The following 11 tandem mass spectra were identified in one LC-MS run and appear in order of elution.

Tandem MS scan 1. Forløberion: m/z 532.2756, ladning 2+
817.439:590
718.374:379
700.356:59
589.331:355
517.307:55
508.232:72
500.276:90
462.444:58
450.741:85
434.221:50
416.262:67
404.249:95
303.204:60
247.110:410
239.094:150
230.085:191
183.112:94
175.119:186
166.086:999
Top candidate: VM(+15.99)VEGQTGVK
How sure: 0.99
Lower-ranked matches: nothing close
Annotation:
mz,ion
183.11,b2-64
247.11,b2
303.20,y3
404.25,y4
500.28,parent-64(2+)
589.33,y6
700.36,y7-18
718.37,y7
817.44,y8

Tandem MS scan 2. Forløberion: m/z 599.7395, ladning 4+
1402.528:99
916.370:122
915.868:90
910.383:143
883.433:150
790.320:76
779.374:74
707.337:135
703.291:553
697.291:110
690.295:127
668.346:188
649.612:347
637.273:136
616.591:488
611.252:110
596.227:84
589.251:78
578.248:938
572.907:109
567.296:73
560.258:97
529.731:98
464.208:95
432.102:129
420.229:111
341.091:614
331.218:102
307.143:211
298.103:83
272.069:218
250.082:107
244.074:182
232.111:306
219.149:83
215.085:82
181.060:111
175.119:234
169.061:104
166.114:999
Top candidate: EC(+57.02)C(+57.02)VDGMRDNTMGYTC(+57.02)DRR
How sure: 0.99
Lower-ranked matches: nothing close
Annotation:
mz,ion
166.11,y2(2+)
175.12,y1
272.07,b2-18
331.22,y2
432.10,b3-18
464.21,y7(2+)
529.73,y8(2+)
578.25,y14(3+)
589.25,y4-17
616.59,y15(3+)
637.27,y10(2+)
649.61,y16(3+)
690.30,y5-17
910.38,y7-17
915.87,y15-17(2+)
916.37,y15-17(2+)+i

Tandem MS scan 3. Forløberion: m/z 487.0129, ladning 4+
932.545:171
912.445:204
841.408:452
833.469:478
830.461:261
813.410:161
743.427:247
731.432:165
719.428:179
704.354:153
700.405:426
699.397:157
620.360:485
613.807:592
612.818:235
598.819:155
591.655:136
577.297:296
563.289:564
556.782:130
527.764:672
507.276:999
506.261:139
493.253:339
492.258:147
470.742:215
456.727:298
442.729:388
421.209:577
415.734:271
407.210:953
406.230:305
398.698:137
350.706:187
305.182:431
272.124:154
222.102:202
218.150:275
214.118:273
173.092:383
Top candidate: TAYTRPWHVNVITTSAK
How sure: 0.99
Lower-ranked matches: nothing close
Annotation:
mz,ion
173.09,b2
218.15,y2
305.18,y3
406.23,y4
492.26,internal AYTR
507.28,y5
556.78,b9(2+)
577.30,internal RPWH
591.66,y15(3+)
613.81,b10(2+)
620.36,y6
719.43,y7
833.47,y8
932.55,y9

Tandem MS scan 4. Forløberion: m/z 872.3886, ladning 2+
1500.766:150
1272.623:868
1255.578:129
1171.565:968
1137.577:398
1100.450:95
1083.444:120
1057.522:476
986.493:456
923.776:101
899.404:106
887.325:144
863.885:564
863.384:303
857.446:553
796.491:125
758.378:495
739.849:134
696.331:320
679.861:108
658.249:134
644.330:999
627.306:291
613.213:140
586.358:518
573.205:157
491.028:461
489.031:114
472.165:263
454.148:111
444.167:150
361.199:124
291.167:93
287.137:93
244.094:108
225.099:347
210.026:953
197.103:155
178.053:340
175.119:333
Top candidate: SC(+57.02)SHTNAEVNPWWR
How sure: 0.99
Lower-ranked matches: nothing close
Annotation:
mz,ion
175.12,y1
197.10,internal SH-28
225.10,internal SH
287.14,internal TNA
361.20,y2
444.17,b8(2+)
454.15,b4-18
472.17,b4
573.21,b5
627.31,y4-17
644.33,y4
696.33,y11-18(2+)
739.85,y12-18(2+)
758.38,y5
857.45,y6
863.38,parent-18(2+)
863.89,parent-17(2+)
887.33,b8
986.49,y7
1057.52,y8
1100.45,b10
1171.57,y9
1255.58,y10-17
1272.62,y10

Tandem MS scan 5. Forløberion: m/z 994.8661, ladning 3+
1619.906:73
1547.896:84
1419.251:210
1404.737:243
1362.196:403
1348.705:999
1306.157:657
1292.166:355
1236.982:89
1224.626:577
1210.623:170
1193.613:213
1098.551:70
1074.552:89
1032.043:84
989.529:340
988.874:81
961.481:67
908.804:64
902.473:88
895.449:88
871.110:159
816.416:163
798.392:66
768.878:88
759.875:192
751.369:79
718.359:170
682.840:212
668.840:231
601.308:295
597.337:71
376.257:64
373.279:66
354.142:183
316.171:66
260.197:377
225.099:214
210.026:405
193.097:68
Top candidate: ELTPRPHAGQNYATISGLRPGTEYIIK
How sure: 0.90
Lower-ranked matches: nothing close
Annotation:
mz,ion
260.20,y2
373.28,y3
597.34,b5
601.31,b11(2+)
682.84,b12(2+)
718.36,b13(2+)
759.88,b14-18(2+)
768.88,b14(2+)
816.42,b15-18(2+)
902.47,b8
988.87,parent-18(3+)
1032.04,b19(2+)
1193.61,y22(2+)
1362.20,b25(2+)
1547.90,y14

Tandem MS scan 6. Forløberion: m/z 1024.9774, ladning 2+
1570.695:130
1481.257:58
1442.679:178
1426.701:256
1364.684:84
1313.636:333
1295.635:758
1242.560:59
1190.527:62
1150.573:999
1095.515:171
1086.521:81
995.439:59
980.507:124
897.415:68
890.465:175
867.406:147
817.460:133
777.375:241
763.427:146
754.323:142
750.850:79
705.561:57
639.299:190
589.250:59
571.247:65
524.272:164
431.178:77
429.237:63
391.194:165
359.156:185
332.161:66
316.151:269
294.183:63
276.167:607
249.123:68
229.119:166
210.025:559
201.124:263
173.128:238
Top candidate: FTTEGAEYPYLGTLDDTR
How sure: 0.90
Lower-ranked matches: nothing close
Annotation:
mz,ion
201.12,internal LD-28
229.12,internal LD
249.12,b2
276.17,y2
332.16,b3-18
359.16,internal TEGA
391.19,y3
777.38,y7
890.47,y8
1150.57,y10
1295.64,y11-18
1313.64,y11
1442.68,y12

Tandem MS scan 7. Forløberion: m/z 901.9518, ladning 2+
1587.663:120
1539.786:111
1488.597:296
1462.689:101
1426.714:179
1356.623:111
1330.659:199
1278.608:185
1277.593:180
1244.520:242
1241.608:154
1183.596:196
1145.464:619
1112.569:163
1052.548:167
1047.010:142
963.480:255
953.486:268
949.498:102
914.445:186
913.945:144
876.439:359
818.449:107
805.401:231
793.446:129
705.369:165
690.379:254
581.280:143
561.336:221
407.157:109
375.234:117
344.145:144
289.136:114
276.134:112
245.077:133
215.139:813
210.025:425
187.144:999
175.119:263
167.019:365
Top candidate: SVTNAFMVC(+57.02)GILYATR
How sure: 0.90
Lower-ranked matches: nothing close
Annotation:
mz,ion
175.12,y1
793.45,y7
953.49,y8
1052.55,y9
1183.60,y10
1330.66,y11

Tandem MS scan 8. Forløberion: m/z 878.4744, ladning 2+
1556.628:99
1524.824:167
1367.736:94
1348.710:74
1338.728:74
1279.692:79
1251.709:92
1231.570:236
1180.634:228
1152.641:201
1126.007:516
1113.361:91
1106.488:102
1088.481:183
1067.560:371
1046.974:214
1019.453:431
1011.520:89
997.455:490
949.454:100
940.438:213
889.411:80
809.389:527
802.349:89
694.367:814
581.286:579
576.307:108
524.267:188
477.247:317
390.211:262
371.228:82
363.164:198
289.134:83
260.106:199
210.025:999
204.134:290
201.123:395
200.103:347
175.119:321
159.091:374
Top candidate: YRDTTFLLGIVSWGK
How sure: 0.90
Lower-ranked matches: nothing close
Annotation:
mz,ion
159.09,Imm-W
204.13,y2
390.21,y3
477.25,y4
576.31,y5
1067.56,b9
1152.64,a10
1180.63,b10
1251.71,a11
1279.69,b11
1348.71,b12-18

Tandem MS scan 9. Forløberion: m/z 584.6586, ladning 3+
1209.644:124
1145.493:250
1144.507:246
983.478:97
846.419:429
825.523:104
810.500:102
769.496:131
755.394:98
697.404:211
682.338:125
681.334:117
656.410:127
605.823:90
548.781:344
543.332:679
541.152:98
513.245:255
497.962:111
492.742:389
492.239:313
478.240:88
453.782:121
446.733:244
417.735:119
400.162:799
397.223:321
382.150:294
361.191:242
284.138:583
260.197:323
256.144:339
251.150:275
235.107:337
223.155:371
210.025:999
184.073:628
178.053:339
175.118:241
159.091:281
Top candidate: DFHISVFHLLPWLK
How sure: 0.99
Lower-ranked matches: nothing close
Annotation:
mz,ion
159.09,Imm-W
223.16,internal HI-28
235.11,a2
251.15,internal HI
256.14,internal PW-28
260.20,y2
284.14,internal PW
382.15,b3-18
397.22,internal LPW
400.16,b3
453.78,y7(2+)
492.24,b8(2+)
492.74,b8(2+)+i
513.25,b4
543.33,y4
548.78,b9(2+)
656.41,y5
681.33,b6-18
769.50,y6
846.42,b7
983.48,b8
1209.64,b10

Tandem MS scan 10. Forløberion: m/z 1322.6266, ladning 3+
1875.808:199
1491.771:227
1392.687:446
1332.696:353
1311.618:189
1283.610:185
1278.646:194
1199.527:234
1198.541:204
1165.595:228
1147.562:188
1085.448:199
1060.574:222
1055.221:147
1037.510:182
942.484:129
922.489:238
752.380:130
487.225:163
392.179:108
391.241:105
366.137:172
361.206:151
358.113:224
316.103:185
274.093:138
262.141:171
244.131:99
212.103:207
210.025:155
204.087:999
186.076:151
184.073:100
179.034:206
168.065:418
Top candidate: TITC(+57.02)HGGDWGLITSSC(+57.02)EPNFQLVNIQDGLYDLVDK
How sure: 0.90
Lower-ranked matches: nothing close
Annotation:
mz,ion
244.13,y2-18
262.14,y2
361.21,y3
392.18,internal LYD
752.38,y6
922.49,y8
1037.51,y9
1085.45,b10
1147.56,y10-18
1165.60,y10
1198.54,b11
1278.65,y11
1311.62,b12
1392.69,y12
1491.77,y13
1875.81,b17

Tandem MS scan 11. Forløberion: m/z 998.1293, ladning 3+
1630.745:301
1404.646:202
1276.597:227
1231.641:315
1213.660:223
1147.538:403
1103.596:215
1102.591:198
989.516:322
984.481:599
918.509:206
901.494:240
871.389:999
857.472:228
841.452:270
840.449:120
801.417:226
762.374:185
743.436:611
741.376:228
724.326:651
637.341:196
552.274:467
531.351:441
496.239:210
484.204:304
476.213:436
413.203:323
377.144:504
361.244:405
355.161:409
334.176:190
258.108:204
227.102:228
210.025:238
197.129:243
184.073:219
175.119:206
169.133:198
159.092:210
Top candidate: GQASAQEWDILYPEQEYIFGDFTER
How sure: 0.90
Lower-ranked matches: nothing close
Annotation:
mz,ion
159.09,Imm-W
175.12,y1
355.16,internal PEQ
484.20,internal PEQE
552.27,y4
724.33,y6
871.39,y7
984.48,y8
1147.54,y9
1276.60,y10
1404.65,y11
1630.75,y13

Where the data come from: The sample derives from Salmo salar. Recorded for this sample: material: blood plasma. The protease used was trypsin. Which instrument? Q Exactive.